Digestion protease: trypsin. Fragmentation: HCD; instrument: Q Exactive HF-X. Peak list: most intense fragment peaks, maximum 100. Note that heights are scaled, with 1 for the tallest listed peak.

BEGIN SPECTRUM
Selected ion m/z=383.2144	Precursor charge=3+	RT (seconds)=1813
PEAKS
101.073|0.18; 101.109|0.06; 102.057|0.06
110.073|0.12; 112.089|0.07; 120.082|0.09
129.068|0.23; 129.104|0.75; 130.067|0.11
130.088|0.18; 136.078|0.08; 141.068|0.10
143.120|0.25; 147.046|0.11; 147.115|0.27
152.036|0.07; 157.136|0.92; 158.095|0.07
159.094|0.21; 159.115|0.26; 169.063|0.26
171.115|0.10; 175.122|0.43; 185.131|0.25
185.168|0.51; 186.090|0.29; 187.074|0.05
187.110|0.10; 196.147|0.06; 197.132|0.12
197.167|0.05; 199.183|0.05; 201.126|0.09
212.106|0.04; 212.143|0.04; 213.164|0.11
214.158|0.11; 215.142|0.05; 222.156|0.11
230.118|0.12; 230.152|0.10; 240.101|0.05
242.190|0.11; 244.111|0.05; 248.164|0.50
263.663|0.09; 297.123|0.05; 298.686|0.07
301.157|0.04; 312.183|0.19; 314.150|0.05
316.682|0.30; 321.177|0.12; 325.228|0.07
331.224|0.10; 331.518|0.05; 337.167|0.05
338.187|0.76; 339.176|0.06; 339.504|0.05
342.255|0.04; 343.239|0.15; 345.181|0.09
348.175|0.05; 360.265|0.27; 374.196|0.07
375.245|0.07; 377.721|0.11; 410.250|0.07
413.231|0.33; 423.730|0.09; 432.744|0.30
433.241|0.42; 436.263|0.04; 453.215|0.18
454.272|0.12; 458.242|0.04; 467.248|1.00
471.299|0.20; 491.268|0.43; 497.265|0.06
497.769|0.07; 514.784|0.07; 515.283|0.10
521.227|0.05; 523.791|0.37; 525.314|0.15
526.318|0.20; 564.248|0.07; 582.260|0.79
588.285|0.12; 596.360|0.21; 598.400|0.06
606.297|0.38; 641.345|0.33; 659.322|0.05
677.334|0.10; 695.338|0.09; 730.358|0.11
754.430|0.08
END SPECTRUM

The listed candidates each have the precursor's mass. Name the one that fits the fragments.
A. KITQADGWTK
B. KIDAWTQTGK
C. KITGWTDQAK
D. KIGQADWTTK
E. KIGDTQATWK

A

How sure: secure
Peaks accounted for: y(1) (147.115) | y(2) (248.164) | y(4) (491.268) | y(5) (606.297) | y(6) (677.334) | b(2) (242.190) | b(3) (343.239) | b(4) (471.299) | y(1)-H2O (129.104) | y(1)-NH3 (130.088) | y(2)-H2O (230.152) | y(5)-H2O (588.285) | y(6)-H2O (659.322) | b(3)-H2O (325.228) | b(4)-NH3 (454.272) | b(5)-NH3 (525.314) | a(1) (101.109) | immonium Q (101.073) | immonium W (159.094)